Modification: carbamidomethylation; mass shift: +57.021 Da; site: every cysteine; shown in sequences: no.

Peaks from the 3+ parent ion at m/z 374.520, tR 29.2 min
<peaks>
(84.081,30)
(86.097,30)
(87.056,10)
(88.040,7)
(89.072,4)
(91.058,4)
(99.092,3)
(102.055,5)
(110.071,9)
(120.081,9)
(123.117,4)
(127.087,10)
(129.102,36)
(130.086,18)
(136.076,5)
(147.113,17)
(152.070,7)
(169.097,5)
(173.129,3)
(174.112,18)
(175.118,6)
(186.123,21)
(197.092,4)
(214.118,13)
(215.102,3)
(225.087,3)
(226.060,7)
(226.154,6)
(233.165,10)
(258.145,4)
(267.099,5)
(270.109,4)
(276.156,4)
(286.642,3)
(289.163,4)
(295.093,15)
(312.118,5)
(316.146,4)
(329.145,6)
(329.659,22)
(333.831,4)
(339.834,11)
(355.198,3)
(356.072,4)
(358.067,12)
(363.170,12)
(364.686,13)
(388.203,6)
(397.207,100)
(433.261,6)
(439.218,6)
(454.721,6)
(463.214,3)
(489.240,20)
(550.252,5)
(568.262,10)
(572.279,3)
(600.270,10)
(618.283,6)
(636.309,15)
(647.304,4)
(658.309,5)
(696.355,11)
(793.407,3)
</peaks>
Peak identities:
147.113 → y1 +K
276.156 → y2 +E
439.218 → y3 +Y
568.262 → y4 +E
696.355 → y5 +K
793.407 → y6 +P
397.207 → y6(2+)
454.721 → y7(2+) +D
214.118 → b2 +NV
329.145 → b3 +D
129.102 → y1-H2O
130.086 → y1-NH3
258.145 → y2-H2O
550.252 → y4-H2O
388.203 → y6-H2O(2+)
197.092 → b2-NH3
312.118 → b3-NH3
87.056 → a1
186.123 → a2
355.198 → int PKE
647.304 → int PKEYE
84.081 → immonium K-NH3
88.040 → immonium D
102.055 → immonium E
136.076 → immonium Y
Sequence: NVDPKEYEK, probability 0.99
Modifications: none; Elemental formula: C49H76N12O18; Bonds covered: 7 of 8; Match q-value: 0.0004; Taxon: Mus musculus

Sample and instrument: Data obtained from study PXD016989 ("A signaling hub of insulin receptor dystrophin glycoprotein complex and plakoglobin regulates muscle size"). The biological material was derived from Mus musculus. Conditions of this sample: extract: anion exchange (Resource Q) protein complex fraction, SDS-PAGE lane in-gel digest. Protease: trypsin. Tandem mass spectra were obtained on Q Exactive by means of HCD fragmentation.